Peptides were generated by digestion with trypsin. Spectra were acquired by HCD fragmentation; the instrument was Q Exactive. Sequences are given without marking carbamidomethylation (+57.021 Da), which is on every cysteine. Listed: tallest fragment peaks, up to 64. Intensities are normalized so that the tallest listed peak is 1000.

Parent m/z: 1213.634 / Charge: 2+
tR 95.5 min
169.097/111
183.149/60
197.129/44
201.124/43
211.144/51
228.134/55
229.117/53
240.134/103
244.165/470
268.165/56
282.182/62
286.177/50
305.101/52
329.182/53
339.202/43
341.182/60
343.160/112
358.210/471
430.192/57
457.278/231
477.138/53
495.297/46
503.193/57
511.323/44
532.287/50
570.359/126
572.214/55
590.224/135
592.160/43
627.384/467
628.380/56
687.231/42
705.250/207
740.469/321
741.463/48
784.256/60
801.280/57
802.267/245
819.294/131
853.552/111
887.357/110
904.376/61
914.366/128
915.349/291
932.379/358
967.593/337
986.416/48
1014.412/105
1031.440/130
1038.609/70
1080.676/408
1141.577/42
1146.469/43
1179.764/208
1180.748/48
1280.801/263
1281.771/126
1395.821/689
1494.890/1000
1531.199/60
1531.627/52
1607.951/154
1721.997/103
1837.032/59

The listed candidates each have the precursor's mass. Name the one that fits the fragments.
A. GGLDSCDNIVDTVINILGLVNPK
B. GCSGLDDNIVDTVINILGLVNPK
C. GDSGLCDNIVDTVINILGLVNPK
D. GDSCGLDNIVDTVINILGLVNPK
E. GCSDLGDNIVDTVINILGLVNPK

(A)

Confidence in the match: firm, 99%
Peak identities: 201.124 [TV internal], 228.134 [b3], 229.117 [LD internal], 244.165 [y2], 341.182 [y3-NH3], 343.160 [b4], 358.210 [y3], 430.192 [b5], 457.278 [y4], 477.138 [SCDN internal], 503.193 [CDNI internal], 570.359 [y5], 572.214 [b6-H2O], 590.224 [b6], 627.384 [y6], 687.231 [b7-H2O], 705.250 [b7], 740.469 [y7], 801.280 [b8-H2O], 802.267 [b8-NH3], 819.294 [b8], 853.552 [y8], 904.376 [a9], 914.366 [b9-H2O], 915.349 [b9-NH3], 932.379 [b9], 967.593 [y9], 1014.412 [b10-NH3], 1031.440 [b10], 1080.676 [y10], 1146.469 [b11], 1179.764 [y11], 1280.801 [y12], 1395.821 [y13], 1494.890 [y14], 1607.951 [y15], 1721.997 [y16], 1837.032 [y17]